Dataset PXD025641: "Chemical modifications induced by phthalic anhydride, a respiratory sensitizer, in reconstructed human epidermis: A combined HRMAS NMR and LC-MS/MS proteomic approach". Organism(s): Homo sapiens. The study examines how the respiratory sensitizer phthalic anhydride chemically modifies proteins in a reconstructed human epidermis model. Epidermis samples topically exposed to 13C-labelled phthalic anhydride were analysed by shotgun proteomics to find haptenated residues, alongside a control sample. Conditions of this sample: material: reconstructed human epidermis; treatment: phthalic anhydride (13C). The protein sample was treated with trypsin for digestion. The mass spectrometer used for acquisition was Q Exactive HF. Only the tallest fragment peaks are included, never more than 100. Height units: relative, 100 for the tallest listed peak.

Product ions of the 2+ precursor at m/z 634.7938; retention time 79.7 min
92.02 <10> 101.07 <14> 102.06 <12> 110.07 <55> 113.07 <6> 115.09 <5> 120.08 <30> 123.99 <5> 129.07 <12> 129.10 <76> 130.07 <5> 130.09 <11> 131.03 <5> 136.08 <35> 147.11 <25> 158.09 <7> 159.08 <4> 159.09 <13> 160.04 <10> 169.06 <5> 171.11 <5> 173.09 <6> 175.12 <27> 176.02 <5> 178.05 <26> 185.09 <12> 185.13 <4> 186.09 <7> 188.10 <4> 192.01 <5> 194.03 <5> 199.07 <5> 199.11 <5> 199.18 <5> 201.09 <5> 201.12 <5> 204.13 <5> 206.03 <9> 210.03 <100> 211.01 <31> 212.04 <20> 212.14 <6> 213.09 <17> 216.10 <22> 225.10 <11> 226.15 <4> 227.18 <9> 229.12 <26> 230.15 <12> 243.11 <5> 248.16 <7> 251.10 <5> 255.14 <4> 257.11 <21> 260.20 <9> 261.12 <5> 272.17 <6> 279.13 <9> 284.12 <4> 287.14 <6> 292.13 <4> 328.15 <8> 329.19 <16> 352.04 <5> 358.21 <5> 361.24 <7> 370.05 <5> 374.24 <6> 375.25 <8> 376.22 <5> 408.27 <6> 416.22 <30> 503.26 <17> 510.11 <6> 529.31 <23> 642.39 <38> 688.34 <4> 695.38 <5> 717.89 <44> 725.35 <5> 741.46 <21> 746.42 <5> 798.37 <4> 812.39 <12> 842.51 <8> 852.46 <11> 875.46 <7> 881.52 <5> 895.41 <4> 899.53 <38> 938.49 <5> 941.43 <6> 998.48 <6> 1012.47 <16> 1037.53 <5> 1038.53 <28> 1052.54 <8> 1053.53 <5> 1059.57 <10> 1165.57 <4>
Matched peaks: {"147.11": "y1 +K", "248.16": "y2 +T", "376.22": "y3 +Q", "725.35": "y5 +WY", "812.39": "y6 +S", "941.43": "y7 +E", "1012.47": "y8 +A", "257.11": "b2 +[+26.0157]-TE", "328.15": "b3 +A", "129.10": "y1-H2O", "130.09": "y1-NH3", "230.15": "y2-H2O", "358.21": "y3-H2O", "229.12": "a2", "101.07": "imm Q", "102.06": "imm E", "136.08": "imm Y", "159.09": "imm W"}
Peptide matches:
- [+26.0157]-TEAESWYQTK [65%]
- something else [35%]
Precursor neutral mass: 1267.573 Da